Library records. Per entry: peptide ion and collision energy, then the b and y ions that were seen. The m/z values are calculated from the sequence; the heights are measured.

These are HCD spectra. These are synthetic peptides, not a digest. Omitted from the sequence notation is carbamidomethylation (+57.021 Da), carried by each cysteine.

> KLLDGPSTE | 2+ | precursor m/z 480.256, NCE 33
148.060 100 y1
242.186 8 b2
249.108 59 y2
336.140 2 y3
355.270 23 b3
433.193 9 y4
470.297 29 b4
490.214 8 y5
527.319 44 b5
605.241 2 y6
624.372 7 b6
711.404 25 b7
812.451 15 b8

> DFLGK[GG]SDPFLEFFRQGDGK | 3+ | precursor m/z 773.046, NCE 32
147.113 7 y1
204.134 39 y2
263.103 89 b2
319.161 3 y3
376.187 18 b3
404.209 1 y7++
433.208 5 b4
477.743 7 y8++
504.241 5 y5
542.265 6 y9++
598.807 10 y10++
660.342 13 y6
672.341 4 y11++
675.346 7 b5
720.867 100 y12++
762.378 2 b6
778.381 15 y13++
807.411 17 y7
821.897 65 y14++
877.405 5 b7
942.966 20 y15++
954.479 31 y8
971.476 65 y16++
999.989 1 b16++
1028.018 14 y17++
1083.522 32 y9
1101.553 1 y18++
1121.526 4 b9
1196.606 18 y10
1343.674 5 y11
1440.727 34 y12
1555.754 4 y13
1642.786 6 y14

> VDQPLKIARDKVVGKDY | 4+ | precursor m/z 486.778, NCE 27
182.081 7 y1
215.103 9 b2
291.150 2 y5++
297.108 3 y2
343.161 4 b3
433.261 2 b8++
455.273 2 b12+++
482.225 4 y4
488.296 1 b13+++
502.300 2 y13+++
511.311 4 b9++
534.651 42 y14+++
550.002 2 b15+++
575.814 3 y10++
577.337 10 y15+++
581.293 5 y5
588.344 3 b16+++
615.679 100 y16+++
632.356 5 y11++
632.872 8 b11++
682.406 2 b12++
696.404 4 y12++
752.946 3 y13++
801.472 14 y14++

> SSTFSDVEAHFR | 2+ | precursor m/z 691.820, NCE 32
175.071 6 b2
175.119 13 y1
276.119 10 b3
322.187 15 y2
379.701 3 y6++
423.187 3 b4
437.214 2 y7++
459.246 15 y3
480.730 10 y8++
510.219 1 b5
530.283 30 y4
554.265 15 y9++
604.788 11 y10++
625.246 3 b6
648.304 4 y11++
659.326 41 y5
724.315 2 b7
758.394 37 y6
873.421 40 y7
960.453 100 y8
1061.453 1 b10
1107.522 39 y9
1208.569 10 y10

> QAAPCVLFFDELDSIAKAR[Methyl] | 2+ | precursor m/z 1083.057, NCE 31
189.135 5 y1
200.103 23 b2
260.172 7 y2
271.140 24 b3
368.193 5 b4
459.304 6 y4
659.420 25 y6
774.447 16 y7
887.531 19 y8
899.464 6 y15++
947.990 100 y16++
983.509 32 y17++
1016.573 29 y9
1131.600 45 y10
1278.669 65 y11
1425.737 56 y12
1538.821 52 y13
1637.890 8 y14
1894.973 17 y16

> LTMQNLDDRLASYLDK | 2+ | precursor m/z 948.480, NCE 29
147.113 59 y1
215.139 45 b2
262.140 100 y2
375.224 60 y3
538.287 41 y4
625.319 49 y5
636.324 12 b11++
775.894 20 y13++
841.414 68 y14++
931.419 22 b8
965.541 44 y8
1080.568 18 y9
1195.595 17 y10
1271.641 25 b11
1308.679 17 y11
1358.673 15 b12
1422.722 37 y12
1521.737 40 b13
1634.821 22 b14

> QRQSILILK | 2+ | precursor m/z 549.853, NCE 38
147.113 44 y1
250.632 2 b4++
260.197 30 y2
285.167 4 b2
307.174 7 b5++
363.716 4 b6++
373.281 3 y3
413.226 1 b3
486.365 2 y4
500.258 14 b4
613.342 47 b5
686.481 1 y6
726.426 100 b6
839.510 53 b7
952.594 10 b8